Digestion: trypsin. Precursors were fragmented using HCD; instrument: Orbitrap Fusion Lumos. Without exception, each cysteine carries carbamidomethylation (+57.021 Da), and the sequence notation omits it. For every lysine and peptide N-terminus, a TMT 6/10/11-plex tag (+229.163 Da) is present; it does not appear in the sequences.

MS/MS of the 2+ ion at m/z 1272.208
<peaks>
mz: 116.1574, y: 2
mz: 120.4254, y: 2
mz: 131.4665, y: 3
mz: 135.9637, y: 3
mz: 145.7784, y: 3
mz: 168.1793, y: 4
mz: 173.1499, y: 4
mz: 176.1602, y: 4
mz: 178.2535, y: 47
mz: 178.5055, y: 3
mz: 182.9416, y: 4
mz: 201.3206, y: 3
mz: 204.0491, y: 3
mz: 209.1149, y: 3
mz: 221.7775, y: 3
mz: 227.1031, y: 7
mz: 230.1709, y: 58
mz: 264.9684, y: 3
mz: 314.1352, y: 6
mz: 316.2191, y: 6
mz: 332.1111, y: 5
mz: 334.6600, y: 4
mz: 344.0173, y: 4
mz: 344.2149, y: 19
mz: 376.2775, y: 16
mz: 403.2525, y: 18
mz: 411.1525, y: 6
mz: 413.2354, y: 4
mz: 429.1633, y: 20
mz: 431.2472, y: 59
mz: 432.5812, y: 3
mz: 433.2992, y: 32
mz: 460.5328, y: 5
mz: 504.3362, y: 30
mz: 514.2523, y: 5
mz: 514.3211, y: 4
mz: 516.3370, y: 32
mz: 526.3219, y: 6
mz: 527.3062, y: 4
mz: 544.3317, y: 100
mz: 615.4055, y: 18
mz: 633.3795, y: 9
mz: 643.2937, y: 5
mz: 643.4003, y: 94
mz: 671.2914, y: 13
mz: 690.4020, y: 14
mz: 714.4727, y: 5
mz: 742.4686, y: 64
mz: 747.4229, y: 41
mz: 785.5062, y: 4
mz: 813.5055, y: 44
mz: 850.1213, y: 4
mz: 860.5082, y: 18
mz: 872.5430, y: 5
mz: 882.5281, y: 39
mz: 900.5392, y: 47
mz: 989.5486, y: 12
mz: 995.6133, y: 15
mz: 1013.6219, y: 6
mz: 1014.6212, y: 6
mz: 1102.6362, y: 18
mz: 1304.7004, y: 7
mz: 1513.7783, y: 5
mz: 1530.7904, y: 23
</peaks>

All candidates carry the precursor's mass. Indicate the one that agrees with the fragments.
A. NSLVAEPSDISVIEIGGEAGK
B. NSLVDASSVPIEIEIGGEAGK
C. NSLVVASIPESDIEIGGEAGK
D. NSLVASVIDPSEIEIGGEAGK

It is C, NSLVVASIPESDIEIGGEAGK. Matched b and y ions stand at 13 for A, 13 for B, 19 for C and 16 for D.

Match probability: 0.99
Explained peaks: b3 at 544.3317, b4 at 643.4003, b5 at 742.4686, b2 at 431.2472, tag ion at 230.1709, b7 at 900.5392, b6 at 813.5055, y6 at 747.4229, b7-H2O at 882.5281, a3 at 516.3370, y2 at 433.2992, y3 at 504.3362, y13 at 1530.7904, PESD internal at 429.1633, b1 at 344.2149, a2 at 403.2525, y7 at 860.5082, y9 at 1102.6362, a4 at 615.4055, y1 at 376.2775, b8-H2O at 995.6133, y5 at 690.4020, PESDIE internal at 671.2914, y8 at 989.5486, y4 at 633.3795, PE internal at 227.1031, y11 at 1304.7004, b8 13C at 1014.6212, a1 at 316.2191, PES internal at 314.1352, b3-H2O at 526.3219, b8 at 1013.6219, a5 at 714.4727, ESD internal at 332.1111, a7 at 872.5430, y13-NH3 at 1513.7783, a6 at 785.5062, b2-H2O at 413.2354, b3-NH3 at 527.3062